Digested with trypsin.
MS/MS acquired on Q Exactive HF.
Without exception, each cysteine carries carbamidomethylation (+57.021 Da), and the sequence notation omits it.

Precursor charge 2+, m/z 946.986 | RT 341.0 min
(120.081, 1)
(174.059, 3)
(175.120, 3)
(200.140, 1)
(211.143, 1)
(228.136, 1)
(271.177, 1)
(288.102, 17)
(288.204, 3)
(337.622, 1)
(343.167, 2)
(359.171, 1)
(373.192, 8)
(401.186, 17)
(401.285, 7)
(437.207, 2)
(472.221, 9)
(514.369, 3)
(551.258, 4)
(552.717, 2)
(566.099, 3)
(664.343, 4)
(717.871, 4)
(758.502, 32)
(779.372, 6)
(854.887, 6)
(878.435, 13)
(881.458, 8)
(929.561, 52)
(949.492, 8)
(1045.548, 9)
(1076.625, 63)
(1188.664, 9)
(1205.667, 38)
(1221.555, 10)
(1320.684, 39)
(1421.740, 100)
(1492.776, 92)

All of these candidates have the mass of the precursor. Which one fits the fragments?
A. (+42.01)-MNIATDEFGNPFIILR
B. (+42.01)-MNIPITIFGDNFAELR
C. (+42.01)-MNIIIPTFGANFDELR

The answer is A. Series b and y, matched ions: 15 for A, 6 for B and 6 for C.

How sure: 0.99
Interpreted peaks: 1421.740: y12; 1492.776: y13; 1076.625: y9; 929.561: y8; 1320.684: y11; 1205.667: y10; 758.502: y6; 401.186: b3; 288.102: b2; 1188.664: y10-NH3; 472.221: b4; 373.192: a3; 401.285: y3; 514.369: y4; 174.059: b1; 288.204: y2; 175.120: y1; 200.140: internal-NI-CO; 228.136: internal-NI; 359.171: internal-NPF; 120.081: imm F; 271.177: y2-NH3